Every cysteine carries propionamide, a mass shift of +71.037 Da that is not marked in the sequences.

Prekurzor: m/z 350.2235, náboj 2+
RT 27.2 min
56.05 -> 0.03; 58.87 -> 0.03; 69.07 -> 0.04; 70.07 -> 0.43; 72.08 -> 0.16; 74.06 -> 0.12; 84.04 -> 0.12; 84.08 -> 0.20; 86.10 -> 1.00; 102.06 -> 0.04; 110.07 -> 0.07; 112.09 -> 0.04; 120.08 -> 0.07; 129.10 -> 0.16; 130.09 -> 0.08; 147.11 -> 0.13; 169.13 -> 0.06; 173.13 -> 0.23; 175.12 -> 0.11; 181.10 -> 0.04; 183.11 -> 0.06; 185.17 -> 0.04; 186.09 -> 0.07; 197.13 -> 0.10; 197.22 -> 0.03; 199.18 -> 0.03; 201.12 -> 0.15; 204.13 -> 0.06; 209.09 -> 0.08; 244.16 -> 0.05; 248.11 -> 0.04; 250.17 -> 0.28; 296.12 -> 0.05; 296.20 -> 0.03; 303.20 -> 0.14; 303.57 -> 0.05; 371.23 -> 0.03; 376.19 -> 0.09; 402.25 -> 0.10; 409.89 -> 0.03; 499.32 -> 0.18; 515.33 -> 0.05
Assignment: LSPVVGK, 80%
Ion assignments: immonium P = 70.07, immonium V = 72.08, immonium K-NH3 = 84.08, immonium L/I = 86.10, y1-H2O = 129.10, y1-NH3 = 130.09, y1 = 147.11, internal PV-CO = 169.13, a2 = 173.13, b2-H2O = 183.11, internal PV = 197.13, b2 = 201.12, y2 = 204.13, y5++ = 250.17, internal PVV = 296.20, y3 = 303.20, y5 = 499.32

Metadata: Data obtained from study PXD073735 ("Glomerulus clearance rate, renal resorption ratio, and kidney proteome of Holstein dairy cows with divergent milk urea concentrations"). Source organism: Bos taurus. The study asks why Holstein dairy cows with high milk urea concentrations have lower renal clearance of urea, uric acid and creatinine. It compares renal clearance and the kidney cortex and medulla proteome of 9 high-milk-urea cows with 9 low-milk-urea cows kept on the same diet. Experimental condition: strain: German Holstein; material: kidney cortex and medulla; medium: total mixed ration, 15% crude protein. Enzymatic digestion was performed using trypsin. Spectra from Q Exactive HF.